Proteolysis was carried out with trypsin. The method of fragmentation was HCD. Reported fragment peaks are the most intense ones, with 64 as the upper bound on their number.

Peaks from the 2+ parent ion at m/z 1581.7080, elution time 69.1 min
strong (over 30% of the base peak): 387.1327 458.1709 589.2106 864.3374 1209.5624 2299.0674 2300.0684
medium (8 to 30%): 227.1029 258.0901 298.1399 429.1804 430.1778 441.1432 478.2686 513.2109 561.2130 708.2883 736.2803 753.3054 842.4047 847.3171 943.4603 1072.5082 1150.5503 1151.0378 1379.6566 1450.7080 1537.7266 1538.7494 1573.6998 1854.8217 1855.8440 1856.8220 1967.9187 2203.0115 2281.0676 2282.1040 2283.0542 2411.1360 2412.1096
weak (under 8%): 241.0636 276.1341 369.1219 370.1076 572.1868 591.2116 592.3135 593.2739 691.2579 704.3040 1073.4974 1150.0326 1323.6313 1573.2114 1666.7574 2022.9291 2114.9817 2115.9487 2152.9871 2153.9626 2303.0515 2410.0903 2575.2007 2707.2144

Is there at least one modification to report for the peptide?
Yes, the peptide carries carbamidomethylation on C1.

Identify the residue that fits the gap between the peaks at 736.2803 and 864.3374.
The distance between the peaks is 128.0571, which fits the residue mass of glutamine (Q), 128.0586.

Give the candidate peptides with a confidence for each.
C[Carbamidomethyl]PEAMFQPSFLGMESAGIHETSYNSIMK
Confidence in the match: 99%

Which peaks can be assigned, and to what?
[(227.1029, "PE internal"), (258.0901, "b2"), (276.1341, "FQ internal"), (298.1399, "PEA internal"), (369.1219, "b3-H2O"), (387.1327, "b3"), (429.1804, "PEAM internal"), (430.1778, "a4"), (458.1709, "b4"), (478.2686, "y4"), (561.2130, "a5"), (589.2106, "b5"), (592.3135, "y5"), (704.3040, "PEAMFQ internal"), (708.2883, "a6"), (736.2803, "b6"), (842.4047, "y7"), (847.3171, "b7-NH3"), (864.3374, "b7"), (943.4603, "y8"), (1072.5082, "y9"), (1150.0326, "y21²⁺"), (1209.5624, "y10"), (1379.6566, "y12"), (1450.7080, "y13"), (1537.7266, "y14"), (1573.2114, "prec-NH3²⁺"), (1573.6998, "prec-NH3²⁺ 13C"), (1666.7574, "y15"), (1854.8217, "y17"), (1967.9187, "y18"), (2114.9817, "y19"), (2281.0676, "y21-H2O"), (2299.0674, "y21"), (2300.0684, "y21 13C"), (2410.0903, "y22-NH3")]